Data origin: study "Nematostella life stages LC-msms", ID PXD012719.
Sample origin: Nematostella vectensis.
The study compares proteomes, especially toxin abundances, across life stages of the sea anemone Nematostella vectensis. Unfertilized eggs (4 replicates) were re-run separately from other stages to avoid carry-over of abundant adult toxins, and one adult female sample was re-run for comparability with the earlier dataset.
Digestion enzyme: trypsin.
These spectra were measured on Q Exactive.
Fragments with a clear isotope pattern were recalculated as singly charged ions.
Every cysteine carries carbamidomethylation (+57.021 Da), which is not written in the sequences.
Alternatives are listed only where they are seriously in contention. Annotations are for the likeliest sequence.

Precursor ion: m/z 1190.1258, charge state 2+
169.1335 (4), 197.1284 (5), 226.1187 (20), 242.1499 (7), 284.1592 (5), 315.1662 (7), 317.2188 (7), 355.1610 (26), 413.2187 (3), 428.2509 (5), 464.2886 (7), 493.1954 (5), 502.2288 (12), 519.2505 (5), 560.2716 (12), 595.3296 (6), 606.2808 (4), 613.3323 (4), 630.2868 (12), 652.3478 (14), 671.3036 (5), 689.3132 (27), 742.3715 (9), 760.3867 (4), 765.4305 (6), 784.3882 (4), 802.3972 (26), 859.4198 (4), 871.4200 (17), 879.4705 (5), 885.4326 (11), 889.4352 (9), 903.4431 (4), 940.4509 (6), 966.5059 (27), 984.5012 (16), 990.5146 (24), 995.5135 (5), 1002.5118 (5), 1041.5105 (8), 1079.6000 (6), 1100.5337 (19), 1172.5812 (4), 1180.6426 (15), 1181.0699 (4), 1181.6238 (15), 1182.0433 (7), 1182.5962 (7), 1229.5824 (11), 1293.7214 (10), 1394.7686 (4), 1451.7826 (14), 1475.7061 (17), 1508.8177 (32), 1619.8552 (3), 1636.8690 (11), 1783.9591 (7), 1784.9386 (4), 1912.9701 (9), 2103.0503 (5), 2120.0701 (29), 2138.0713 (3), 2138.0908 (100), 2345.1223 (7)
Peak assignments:
| m/z | ion |
|---|---|
| 317.2188 | y3 |
| 464.2886 | y4 |
| 595.3296 | y5 |
| 652.3478 | y6 |
| 765.4305 | y7 |
| 879.4705 | y8 |
| 966.5059 | y9 |
| 1079.6000 | y10 |
| 1180.6426 | y11 |
| 1293.7214 | y12 |
| 1394.7686 | y13 |
| 1451.7826 | y14 |
| 1508.8177 | y15 |
| 1636.8690 | y16 |
| 1783.9591 | y17 |
| 1912.9701 | y18 |
| 2138.0908 | y20 |
| 242.1499 | b2 |
| 871.4200 | b7 |
| 1784.9386 | b17 |
| 2120.0701 | b20 |
| 1619.8552 | y16-17 |
| 1182.5962 | b11-17 |
| 2103.0503 | b20-17 |
| 1181.6238 | precursor-17(2+) |
| 226.1187 | int QP |
| 315.1662 | int ISN |
| 355.1610 | int PQE |
| 428.2509 | int ISNL |
| 502.2288 | int PQEF |
| 630.2868 | int PQEFQ |
Top hit: LQPQEFQGGTITISNLGMFGIK 0.99
Molecular formula: C107H171N27O32S; Calculated monoisotopic mass: 2378.2304 Da; Error: +2.8 ppm; Bonds covered: 18 of 21; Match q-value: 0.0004; From protein: Acetyltransferase component of pyruvate dehydrogenase complex (NEMVEDRAFT_v1g227398, A7SQK2); Measured neutral mass: 2378.237 Da